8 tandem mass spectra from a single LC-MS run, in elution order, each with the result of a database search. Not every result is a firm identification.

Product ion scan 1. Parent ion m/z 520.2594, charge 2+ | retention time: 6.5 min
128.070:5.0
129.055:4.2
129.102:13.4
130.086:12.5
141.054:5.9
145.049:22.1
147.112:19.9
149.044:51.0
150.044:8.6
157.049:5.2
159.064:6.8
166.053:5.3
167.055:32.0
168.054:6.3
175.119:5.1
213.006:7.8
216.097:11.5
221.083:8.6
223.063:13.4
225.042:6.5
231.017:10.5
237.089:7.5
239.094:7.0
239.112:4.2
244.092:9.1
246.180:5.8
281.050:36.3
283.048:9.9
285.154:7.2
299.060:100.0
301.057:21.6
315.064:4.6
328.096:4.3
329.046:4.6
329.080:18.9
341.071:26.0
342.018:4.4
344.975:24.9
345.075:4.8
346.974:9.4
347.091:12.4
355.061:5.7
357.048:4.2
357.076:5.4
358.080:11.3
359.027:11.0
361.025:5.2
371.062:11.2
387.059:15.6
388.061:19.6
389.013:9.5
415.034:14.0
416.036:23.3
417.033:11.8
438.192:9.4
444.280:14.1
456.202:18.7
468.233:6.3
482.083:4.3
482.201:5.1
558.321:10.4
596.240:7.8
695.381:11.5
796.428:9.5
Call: NETHNPTVK (90%)
Modified residues: none
Cleavages seen: 6 of 8
Measured neutral mass: 1038.504 Da
Residues the ladder does not order: N1-E2, P6-T7
Ions assigned:
128.070:5.0 ?
129.055:4.2 ?
129.102:13.4 y1-H2O
130.086:12.5 y1-NH3
141.054:5.9 ?
145.049:22.1 ?
147.112:19.9 y1
149.044:51.0 ?
150.044:8.6 ?
157.049:5.2 ?
159.064:6.8 ?
166.053:5.3 ?
167.055:32.0 ?
168.054:6.3 ?
175.119:5.1 ?
213.006:7.8 ?
216.097:11.5 a2
221.083:8.6 ?
223.063:13.4 ?
225.042:6.5 ?
231.017:10.5 ?
237.089:7.5 ?
239.094:7.0 ?
239.112:4.2 ?
244.092:9.1 b2
246.180:5.8 y2
281.050:36.3 ?
283.048:9.9 ?
285.154:7.2 ?
299.060:100.0 ?
301.057:21.6 ?
315.064:4.6 ?
328.096:4.3 ?
329.046:4.6 ?
329.080:18.9 ?
341.071:26.0 ?
342.018:4.4 ?
344.975:24.9 ?
345.075:4.8 ?
346.974:9.4 ?
347.091:12.4 ?
355.061:5.7 ?
357.048:4.2 ?
357.076:5.4 ?
358.080:11.3 ?
359.027:11.0 ?
361.025:5.2 ?
371.062:11.2 ?
387.059:15.6 ?
388.061:19.6 ?
389.013:9.5 ?
415.034:14.0 ?
416.036:23.3 ?
417.033:11.8 ?
438.192:9.4 ?
444.280:14.1 y4
456.202:18.7 ?
468.233:6.3 ?
482.083:4.3 ?
482.201:5.1 b4
558.321:10.4 y5
596.240:7.8 b5
695.381:11.5 y6
796.428:9.5 y7

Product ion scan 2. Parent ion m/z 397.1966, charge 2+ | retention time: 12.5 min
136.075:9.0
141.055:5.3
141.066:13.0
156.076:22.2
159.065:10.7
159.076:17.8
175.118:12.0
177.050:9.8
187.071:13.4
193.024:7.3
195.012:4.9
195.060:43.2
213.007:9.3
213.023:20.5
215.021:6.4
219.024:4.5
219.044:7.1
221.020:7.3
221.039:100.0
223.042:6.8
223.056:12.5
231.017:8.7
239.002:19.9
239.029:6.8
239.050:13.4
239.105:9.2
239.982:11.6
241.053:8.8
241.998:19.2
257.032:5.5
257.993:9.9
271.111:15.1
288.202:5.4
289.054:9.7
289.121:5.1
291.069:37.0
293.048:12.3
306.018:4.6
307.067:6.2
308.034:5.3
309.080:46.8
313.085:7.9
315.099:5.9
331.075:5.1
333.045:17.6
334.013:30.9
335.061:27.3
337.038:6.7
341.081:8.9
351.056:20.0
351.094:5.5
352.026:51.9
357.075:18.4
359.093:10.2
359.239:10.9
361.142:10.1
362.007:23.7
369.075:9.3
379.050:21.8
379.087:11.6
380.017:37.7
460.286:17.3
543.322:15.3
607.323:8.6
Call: GEM(+15.99)TALR (90%)
Modified residues: oxidation on M3
Cleavages seen: 5 of 6
Measured neutral mass: 792.379 Da
Residues the ladder does not order: G1-E2
Ions assigned:
136.075:9.0 ?
141.055:5.3 ?
141.066:13.0 ?
156.076:22.2 ?
159.065:10.7 ?
159.076:17.8 a2
175.118:12.0 y1
177.050:9.8 ?
187.071:13.4 b2
193.024:7.3 ?
195.012:4.9 ?
195.060:43.2 ?
213.007:9.3 ?
213.023:20.5 ?
215.021:6.4 ?
219.024:4.5 ?
219.044:7.1 ?
221.020:7.3 ?
221.039:100.0 ?
223.042:6.8 ?
223.056:12.5 ?
231.017:8.7 ?
239.002:19.9 ?
239.029:6.8 ?
239.050:13.4 ?
239.105:9.2 ?
239.982:11.6 ?
241.053:8.8 ?
241.998:19.2 ?
257.032:5.5 ?
257.993:9.9 ?
271.111:15.1 ?
288.202:5.4 y2
289.054:9.7 ?
289.121:5.1 ?
291.069:37.0 ?
293.048:12.3 ?
306.018:4.6 ?
307.067:6.2 ?
308.034:5.3 ?
309.080:46.8 ?
313.085:7.9 ?
315.099:5.9 ?
331.075:5.1 ?
333.045:17.6 ?
334.013:30.9 ?
335.061:27.3 ?
337.038:6.7 ?
341.081:8.9 ?
351.056:20.0 ?
351.094:5.5 ?
352.026:51.9 ?
357.075:18.4 ?
359.093:10.2 ?
359.239:10.9 y3
361.142:10.1 ?
362.007:23.7 ?
369.075:9.3 ?
379.050:21.8 ?
379.087:11.6 ?
380.017:37.7 ?
460.286:17.3 y4
543.322:15.3 y5-CH4SO
607.323:8.6 y5

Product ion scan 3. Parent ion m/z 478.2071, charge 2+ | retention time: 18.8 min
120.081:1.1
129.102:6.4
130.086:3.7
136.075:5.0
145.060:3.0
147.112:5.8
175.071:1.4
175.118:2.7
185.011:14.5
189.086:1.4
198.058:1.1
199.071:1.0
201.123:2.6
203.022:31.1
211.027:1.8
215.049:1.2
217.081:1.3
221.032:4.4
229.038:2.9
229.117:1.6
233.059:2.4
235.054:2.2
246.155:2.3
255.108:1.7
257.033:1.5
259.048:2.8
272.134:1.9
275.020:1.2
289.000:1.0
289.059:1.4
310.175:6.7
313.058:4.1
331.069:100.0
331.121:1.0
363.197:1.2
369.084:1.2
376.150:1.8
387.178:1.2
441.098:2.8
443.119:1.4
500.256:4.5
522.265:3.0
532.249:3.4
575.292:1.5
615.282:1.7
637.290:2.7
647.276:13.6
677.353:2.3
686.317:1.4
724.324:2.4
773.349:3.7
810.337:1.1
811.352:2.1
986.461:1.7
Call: SGSSDFEAR (90%)
Modified residues: none
Cleavages seen: 6 of 8
Measured neutral mass: 954.400 Da
Residues the ladder does not order: S1-G2, F6-E7
Ions assigned:
120.081:1.1 imm. F
129.102:6.4 ?
130.086:3.7 ?
136.075:5.0 ?
145.060:3.0 b2
147.112:5.8 ?
175.071:1.4 ?
175.118:2.7 y1
185.011:14.5 ?
189.086:1.4 ?
198.058:1.1 ?
199.071:1.0 ?
201.123:2.6 ?
203.022:31.1 ?
211.027:1.8 ?
215.049:1.2 ?
217.081:1.3 ?
221.032:4.4 ?
229.038:2.9 ?
229.117:1.6 ?
233.059:2.4 ?
235.054:2.2 ?
246.155:2.3 y2
255.108:1.7 ?
257.033:1.5 ?
259.048:2.8 ?
272.134:1.9 ?
275.020:1.2 ?
289.000:1.0 ?
289.059:1.4 ?
310.175:6.7 ?
313.058:4.1 ?
331.069:100.0 ?
331.121:1.0 ?
363.197:1.2 ?
369.084:1.2 ?
376.150:1.8 ?
387.178:1.2 ?
441.098:2.8 ?
443.119:1.4 ?
500.256:4.5 ?
522.265:3.0 y4
532.249:3.4 ?
575.292:1.5 ?
615.282:1.7 ?
637.290:2.7 y5
647.276:13.6 ?
677.353:2.3 ?
686.317:1.4 ?
724.324:2.4 y6
773.349:3.7 ?
810.337:1.1 ?
811.352:2.1 y7
986.461:1.7 ?

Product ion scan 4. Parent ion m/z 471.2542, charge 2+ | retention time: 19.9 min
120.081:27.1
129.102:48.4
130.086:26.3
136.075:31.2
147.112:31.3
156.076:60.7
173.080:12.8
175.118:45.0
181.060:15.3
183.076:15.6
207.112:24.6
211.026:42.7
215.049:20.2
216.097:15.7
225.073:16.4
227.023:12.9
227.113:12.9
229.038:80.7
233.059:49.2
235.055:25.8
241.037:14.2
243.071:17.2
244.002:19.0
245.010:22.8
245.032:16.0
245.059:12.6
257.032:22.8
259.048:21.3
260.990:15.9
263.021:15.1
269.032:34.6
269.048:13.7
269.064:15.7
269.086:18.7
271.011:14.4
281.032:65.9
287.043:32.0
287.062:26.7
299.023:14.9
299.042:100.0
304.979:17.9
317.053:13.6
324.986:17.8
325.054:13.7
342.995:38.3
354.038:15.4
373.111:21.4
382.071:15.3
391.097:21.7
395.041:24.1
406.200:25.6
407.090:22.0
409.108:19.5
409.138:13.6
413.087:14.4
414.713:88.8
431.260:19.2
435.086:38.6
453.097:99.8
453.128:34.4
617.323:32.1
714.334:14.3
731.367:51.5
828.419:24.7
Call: IPNGEANVK (99%)
Modified residues: none
Cleavages seen: 5 of 8
Measured neutral mass: 940.494 Da
Residues the ladder does not order: G4-E5, A6-V8
Ions assigned:
120.081:27.1 ?
129.102:48.4 y1-H2O
130.086:26.3 y1-NH3
136.075:31.2 ?
147.112:31.3 y1
156.076:60.7 ?
173.080:12.8 ?
175.118:45.0 ?
181.060:15.3 ?
183.076:15.6 ?
207.112:24.6 ?
211.026:42.7 ?
215.049:20.2 ?
216.097:15.7 ?
225.073:16.4 ?
227.023:12.9 ?
227.113:12.9 ?
229.038:80.7 ?
233.059:49.2 ?
235.055:25.8 ?
241.037:14.2 ?
243.071:17.2 ?
244.002:19.0 ?
245.010:22.8 ?
245.032:16.0 ?
245.059:12.6 ?
257.032:22.8 ?
259.048:21.3 ?
260.990:15.9 ?
263.021:15.1 ?
269.032:34.6 ?
269.048:13.7 ?
269.064:15.7 ?
269.086:18.7 ?
271.011:14.4 ?
281.032:65.9 ?
287.043:32.0 ?
287.062:26.7 ?
299.023:14.9 ?
299.042:100.0 ?
304.979:17.9 ?
317.053:13.6 ?
324.986:17.8 ?
325.054:13.7 ?
342.995:38.3 ?
354.038:15.4 ?
373.111:21.4 ?
382.071:15.3 ?
391.097:21.7 ?
395.041:24.1 ?
406.200:25.6 y8-NH3 2+
407.090:22.0 ?
409.108:19.5 ?
409.138:13.6 ?
413.087:14.4 ?
414.713:88.8 y8 2+
431.260:19.2 y4
435.086:38.6 ?
453.097:99.8 ?
453.128:34.4 ?
617.323:32.1 y6
714.334:14.3 y7-NH3
731.367:51.5 y7
828.419:24.7 y8

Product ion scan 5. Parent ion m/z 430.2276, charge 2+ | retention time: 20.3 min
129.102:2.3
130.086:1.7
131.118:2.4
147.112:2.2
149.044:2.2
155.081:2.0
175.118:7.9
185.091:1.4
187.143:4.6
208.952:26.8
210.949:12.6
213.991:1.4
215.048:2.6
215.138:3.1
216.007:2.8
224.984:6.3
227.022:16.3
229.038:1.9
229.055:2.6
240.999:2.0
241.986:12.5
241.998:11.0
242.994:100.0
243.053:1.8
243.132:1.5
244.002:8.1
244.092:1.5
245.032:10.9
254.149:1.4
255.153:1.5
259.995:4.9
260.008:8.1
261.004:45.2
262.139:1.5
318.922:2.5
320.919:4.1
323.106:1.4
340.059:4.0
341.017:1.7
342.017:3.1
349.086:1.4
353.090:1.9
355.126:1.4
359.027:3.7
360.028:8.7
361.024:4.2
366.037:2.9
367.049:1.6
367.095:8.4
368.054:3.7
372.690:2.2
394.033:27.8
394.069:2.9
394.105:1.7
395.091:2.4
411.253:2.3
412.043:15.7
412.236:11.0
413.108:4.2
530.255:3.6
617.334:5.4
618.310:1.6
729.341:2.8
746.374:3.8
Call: LQNELDK (90%)
Modified residues: none
Cleavages seen: 4 of 6
Measured neutral mass: 858.441 Da
Residues the ladder does not order: N3-L5
Ions assigned:
129.102:2.3 y1-H2O
130.086:1.7 y1-NH3
131.118:2.4 ?
147.112:2.2 y1
149.044:2.2 ?
155.081:2.0 ?
175.118:7.9 ?
185.091:1.4 ?
187.143:4.6 ?
208.952:26.8 ?
210.949:12.6 ?
213.991:1.4 ?
215.048:2.6 ?
215.138:3.1 ?
216.007:2.8 ?
224.984:6.3 ?
227.022:16.3 ?
229.038:1.9 ?
229.055:2.6 ?
240.999:2.0 ?
241.986:12.5 ?
241.998:11.0 ?
242.994:100.0 ?
243.053:1.8 ?
243.132:1.5 ?
244.002:8.1 ?
244.092:1.5 ?
245.032:10.9 ?
254.149:1.4 ?
255.153:1.5 ?
259.995:4.9 ?
260.008:8.1 ?
261.004:45.2 ?
262.139:1.5 y2
318.922:2.5 ?
320.919:4.1 ?
323.106:1.4 ?
340.059:4.0 ?
341.017:1.7 ?
342.017:3.1 ?
349.086:1.4 ?
353.090:1.9 ?
355.126:1.4 ?
359.027:3.7 ?
360.028:8.7 ?
361.024:4.2 ?
366.037:2.9 ?
367.049:1.6 ?
367.095:8.4 ?
368.054:3.7 ?
372.690:2.2 ?
394.033:27.8 ?
394.069:2.9 ?
394.105:1.7 ?
395.091:2.4 ?
411.253:2.3 ?
412.043:15.7 ?
412.236:11.0 ?
413.108:4.2 ?
530.255:3.6 ?
617.334:5.4 ?
618.310:1.6 y5
729.341:2.8 y6-NH3
746.374:3.8 y6

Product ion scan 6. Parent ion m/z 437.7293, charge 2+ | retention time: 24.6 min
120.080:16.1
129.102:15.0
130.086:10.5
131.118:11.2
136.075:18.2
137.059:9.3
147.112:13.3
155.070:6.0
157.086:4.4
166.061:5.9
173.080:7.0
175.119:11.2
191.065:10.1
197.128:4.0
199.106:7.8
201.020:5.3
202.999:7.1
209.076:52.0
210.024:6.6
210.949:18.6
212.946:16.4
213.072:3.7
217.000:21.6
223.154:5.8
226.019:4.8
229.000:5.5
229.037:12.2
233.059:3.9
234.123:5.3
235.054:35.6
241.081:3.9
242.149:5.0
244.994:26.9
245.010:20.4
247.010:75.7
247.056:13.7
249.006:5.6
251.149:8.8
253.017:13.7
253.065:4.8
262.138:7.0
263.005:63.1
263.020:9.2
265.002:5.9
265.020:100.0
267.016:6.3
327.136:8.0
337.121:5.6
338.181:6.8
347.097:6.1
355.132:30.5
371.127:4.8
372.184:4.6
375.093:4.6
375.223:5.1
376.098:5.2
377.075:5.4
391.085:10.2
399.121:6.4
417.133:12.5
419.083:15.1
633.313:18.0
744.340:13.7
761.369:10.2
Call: LQEELDK (90%)
Modified residues: none
Cleavages seen: 5 of 6
Measured neutral mass: 873.444 Da
Residues the ladder does not order: none
Ions assigned:
120.080:16.1 ?
129.102:15.0 y1-H2O
130.086:10.5 y1-NH3
131.118:11.2 ?
136.075:18.2 ?
137.059:9.3 ?
147.112:13.3 y1
155.070:6.0 ?
157.086:4.4 ?
166.061:5.9 ?
173.080:7.0 ?
175.119:11.2 ?
191.065:10.1 ?
197.128:4.0 ?
199.106:7.8 ?
201.020:5.3 ?
202.999:7.1 ?
209.076:52.0 ?
210.024:6.6 ?
210.949:18.6 ?
212.946:16.4 ?
213.072:3.7 ?
217.000:21.6 ?
223.154:5.8 ?
226.019:4.8 ?
229.000:5.5 ?
229.037:12.2 ?
233.059:3.9 ?
234.123:5.3 ?
235.054:35.6 ?
241.081:3.9 ?
242.149:5.0 b2
244.994:26.9 ?
245.010:20.4 ?
247.010:75.7 ?
247.056:13.7 ?
249.006:5.6 ?
251.149:8.8 ?
253.017:13.7 ?
253.065:4.8 ?
262.138:7.0 y2
263.005:63.1 ?
263.020:9.2 ?
265.002:5.9 ?
265.020:100.0 ?
267.016:6.3 ?
327.136:8.0 ?
337.121:5.6 ?
338.181:6.8 ?
347.097:6.1 ?
355.132:30.5 ?
371.127:4.8 ?
372.184:4.6 y6-H2O 2+
375.093:4.6 ?
375.223:5.1 y3
376.098:5.2 ?
377.075:5.4 ?
391.085:10.2 ?
399.121:6.4 ?
417.133:12.5 ?
419.083:15.1 ?
633.313:18.0 y5
744.340:13.7 y6-NH3
761.369:10.2 y6

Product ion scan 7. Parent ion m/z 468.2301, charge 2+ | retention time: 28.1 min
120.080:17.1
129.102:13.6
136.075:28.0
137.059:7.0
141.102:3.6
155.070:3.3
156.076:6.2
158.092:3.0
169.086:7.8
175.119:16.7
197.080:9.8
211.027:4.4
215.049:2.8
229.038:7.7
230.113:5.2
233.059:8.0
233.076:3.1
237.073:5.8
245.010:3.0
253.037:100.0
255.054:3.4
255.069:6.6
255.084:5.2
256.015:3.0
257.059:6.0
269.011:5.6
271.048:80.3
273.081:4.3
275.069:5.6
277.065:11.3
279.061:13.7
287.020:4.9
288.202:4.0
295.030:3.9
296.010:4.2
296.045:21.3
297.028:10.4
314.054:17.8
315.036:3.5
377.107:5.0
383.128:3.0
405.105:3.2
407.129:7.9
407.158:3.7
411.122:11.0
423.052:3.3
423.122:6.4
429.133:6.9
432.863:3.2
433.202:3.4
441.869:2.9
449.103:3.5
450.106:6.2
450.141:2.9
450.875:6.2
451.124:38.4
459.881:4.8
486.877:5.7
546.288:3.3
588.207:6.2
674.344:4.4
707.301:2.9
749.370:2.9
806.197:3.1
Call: FNQLEER (90%)
Modified residues: none
Cleavages seen: 4 of 6
Measured neutral mass: 934.446 Da
Residues the ladder does not order: F1-N2
Ions assigned:
120.080:17.1 imm. F
129.102:13.6 ?
136.075:28.0 ?
137.059:7.0 ?
141.102:3.6 ?
155.070:3.3 ?
156.076:6.2 ?
158.092:3.0 y1-NH3
169.086:7.8 ?
175.119:16.7 y1
197.080:9.8 ?
211.027:4.4 ?
215.049:2.8 ?
229.038:7.7 ?
230.113:5.2 ?
233.059:8.0 ?
233.076:3.1 ?
237.073:5.8 ?
245.010:3.0 ?
253.037:100.0 ?
255.054:3.4 ?
255.069:6.6 ?
255.084:5.2 ?
256.015:3.0 ?
257.059:6.0 ?
269.011:5.6 ?
271.048:80.3 ?
273.081:4.3 ?
275.069:5.6 ?
277.065:11.3 ?
279.061:13.7 ?
287.020:4.9 ?
288.202:4.0 ?
295.030:3.9 ?
296.010:4.2 ?
296.045:21.3 ?
297.028:10.4 ?
314.054:17.8 ?
315.036:3.5 ?
377.107:5.0 ?
383.128:3.0 ?
405.105:3.2 ?
407.129:7.9 ?
407.158:3.7 ?
411.122:11.0 ?
423.052:3.3 ?
423.122:6.4 ?
429.133:6.9 ?
432.863:3.2 ?
433.202:3.4 y3
441.869:2.9 ?
449.103:3.5 ?
450.106:6.2 ?
450.141:2.9 ?
450.875:6.2 ?
451.124:38.4 ?
459.881:4.8 ?
486.877:5.7 ?
546.288:3.3 y4
588.207:6.2 ?
674.344:4.4 y5
707.301:2.9 ?
749.370:2.9 ?
806.197:3.1 ?

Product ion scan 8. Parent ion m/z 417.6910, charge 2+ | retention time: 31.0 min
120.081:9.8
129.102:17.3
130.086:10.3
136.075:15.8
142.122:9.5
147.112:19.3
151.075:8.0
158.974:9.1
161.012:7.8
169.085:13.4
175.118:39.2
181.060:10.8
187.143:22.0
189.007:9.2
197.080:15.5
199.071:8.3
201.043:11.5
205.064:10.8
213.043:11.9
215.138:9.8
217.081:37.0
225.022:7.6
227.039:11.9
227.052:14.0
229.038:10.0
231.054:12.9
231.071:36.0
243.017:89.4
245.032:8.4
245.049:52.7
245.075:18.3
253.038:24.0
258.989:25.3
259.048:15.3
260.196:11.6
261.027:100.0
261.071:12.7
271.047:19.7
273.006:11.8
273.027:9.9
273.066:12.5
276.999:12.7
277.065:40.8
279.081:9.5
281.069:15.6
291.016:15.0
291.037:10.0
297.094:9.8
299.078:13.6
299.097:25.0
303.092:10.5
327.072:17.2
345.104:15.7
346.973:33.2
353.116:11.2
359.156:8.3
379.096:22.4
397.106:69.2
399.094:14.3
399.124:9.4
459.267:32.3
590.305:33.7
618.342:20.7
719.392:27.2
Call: DEMGNLR (80%)
Measured neutral mass: 833.367 Da
Ions assigned:
120.081:9.8 ?
129.102:17.3 ?
130.086:10.3 ?
136.075:15.8 ?
142.122:9.5 ?
147.112:19.3 ?
151.075:8.0 ?
158.974:9.1 ?
161.012:7.8 ?
169.085:13.4 ?
175.118:39.2 y1
181.060:10.8 ?
187.143:22.0 ?
189.007:9.2 ?
197.080:15.5 ?
199.071:8.3 ?
201.043:11.5 ?
205.064:10.8 ?
213.043:11.9 ?
215.138:9.8 ?
217.081:37.0 a2
225.022:7.6 ?
227.039:11.9 ?
227.052:14.0 ?
229.038:10.0 ?
231.054:12.9 ?
231.071:36.0 ?
243.017:89.4 ?
245.032:8.4 ?
245.049:52.7 ?
245.075:18.3 b2
253.038:24.0 ?
258.989:25.3 ?
259.048:15.3 ?
260.196:11.6 ?
261.027:100.0 ?
261.071:12.7 ?
271.047:19.7 ?
273.006:11.8 ?
273.027:9.9 ?
273.066:12.5 ?
276.999:12.7 ?
277.065:40.8 ?
279.081:9.5 ?
281.069:15.6 ?
291.016:15.0 ?
291.037:10.0 ?
297.094:9.8 ?
299.078:13.6 ?
299.097:25.0 ?
303.092:10.5 ?
327.072:17.2 ?
345.104:15.7 ?
346.973:33.2 ?
353.116:11.2 ?
359.156:8.3 ?
379.096:22.4 ?
397.106:69.2 ?
399.094:14.3 ?
399.124:9.4 ?
459.267:32.3 y4
590.305:33.7 y5
618.342:20.7 ?
719.392:27.2 ?

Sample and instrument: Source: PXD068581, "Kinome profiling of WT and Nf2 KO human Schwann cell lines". The sample is from Homo sapiens. Cell lysates (1 mg protein) enriched on multiplexed kinase inhibitor beads (MIB), eluted, reduced, alkylated, trypsin digested, desalted; nanoLC C18 120-min gradient, Orbitrap data-dependent HCD MS/MS. Sample conditions: strain: hTERT ipn02.3 2lambda Schwann cell line; material: cultured Schwann cells; genotype: NF2 knockout; clone: NF2 knockout clone 3; medium: DMEM with 10% fetal bovine serum; extract: multiplexed kinase inhibitor bead (MIB) enrichment. Peptides were generated by digestion with trypsin. Spectra were acquired by HCD fragmentation; the instrument was Q Exactive HF.